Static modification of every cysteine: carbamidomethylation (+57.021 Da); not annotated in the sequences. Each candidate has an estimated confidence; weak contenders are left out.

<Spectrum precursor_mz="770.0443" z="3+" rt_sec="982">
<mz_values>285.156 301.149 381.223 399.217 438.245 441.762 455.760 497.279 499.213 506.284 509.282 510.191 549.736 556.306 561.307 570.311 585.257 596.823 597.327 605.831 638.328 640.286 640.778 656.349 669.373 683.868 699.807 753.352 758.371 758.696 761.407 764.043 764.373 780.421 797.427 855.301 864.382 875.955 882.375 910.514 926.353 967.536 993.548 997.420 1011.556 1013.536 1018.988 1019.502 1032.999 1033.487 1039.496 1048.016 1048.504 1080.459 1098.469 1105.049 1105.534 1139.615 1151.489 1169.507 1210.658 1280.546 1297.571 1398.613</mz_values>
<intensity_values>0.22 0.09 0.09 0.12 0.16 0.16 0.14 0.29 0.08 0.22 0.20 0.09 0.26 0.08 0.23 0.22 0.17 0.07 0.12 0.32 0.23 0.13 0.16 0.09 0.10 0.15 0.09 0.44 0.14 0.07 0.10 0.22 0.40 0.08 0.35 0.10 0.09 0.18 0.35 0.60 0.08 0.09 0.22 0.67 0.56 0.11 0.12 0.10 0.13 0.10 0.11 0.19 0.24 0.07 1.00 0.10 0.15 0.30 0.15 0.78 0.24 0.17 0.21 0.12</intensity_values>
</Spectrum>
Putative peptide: VNAIRDQLTQATDEDEAGHPK
Confidence: 0.99
Mods: none | Chemical formula: C95H154N30O37 | Precursor mass error: +0.8 ppm | Matched intensity: 81% | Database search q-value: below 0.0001 | Source protein: Uncharacterized protein (MXAN_7134, Q1CWH6) | Location: 192-212 | Measured neutral mass: 2307.111 Da | Residues whose order the peaks leave open: V1-N2, I4-D6, D13-E14, P20-K21
Fragment matches: y10 1098.469, y11 1169.507, y9 997.420, b8 910.514, b9 1011.556, y7 753.352, precursor-NH3 3+ 764.373, b7 797.427, b11 2+ 605.831, b10 1139.615, b9-H2O 2+ 497.279, y10 2+ 549.736, b11 1210.658, y6 638.328, b10-H2O 2+ 561.307, b10 2+ 570.311, b9-H2O 993.548, b9 2+ 506.284, precursor-H2O 3+ 764.043, b3 285.156, y12 1297.571, y5 509.282, y19 2+ 1048.016, y12-NH3 1280.546, y11 2+ 585.257, y4 438.245, y12-NH3 2+ 640.778, y11-H2O 1151.489, b8 2+ 455.760, b19 2+ 1032.999, y12-H2O 2+ 640.286, b7 2+ 399.217, y13 1398.613, b11-NH3 2+ 597.327, y19-NH3 2+ 1039.496, b6 669.373, y3 381.223, y13 2+ 699.807, y8-H2O 864.382, int. TQA 301.149, b12 2+ 656.349, y9 2+ 499.213, b11-H2O 2+ 596.823, y10-H2O 1080.459

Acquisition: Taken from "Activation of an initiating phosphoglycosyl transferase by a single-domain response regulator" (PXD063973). Organism of origin: Myxococcus xanthus DK 1622. Sample conditions: strain: DK1622 background; material: cells. Proteins were cut into peptides with trypsin. Recorded with HCD fragmentation (instrument: Orbitrap Exploris 480).